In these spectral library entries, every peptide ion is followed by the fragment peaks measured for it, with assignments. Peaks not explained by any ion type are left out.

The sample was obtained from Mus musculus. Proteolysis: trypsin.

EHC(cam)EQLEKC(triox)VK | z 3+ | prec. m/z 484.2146
102.06   12 (a1)
129.10   67 (y1-18)
130.09   68 (y1-17)
147.11   100 (y1)
246.18   29 (y2)
249.10   19 (b2-18)
267.11   15 (b2)
397.18   12 (y3)
409.13   18 (b3-18)
525.27   23 (y4)
538.17   18 (b4-18)
556.18   15 (b4)
654.31   16 (y5)
666.23   19 (b5-18)
684.23   24 (b5)
Assignment confidence: 0.90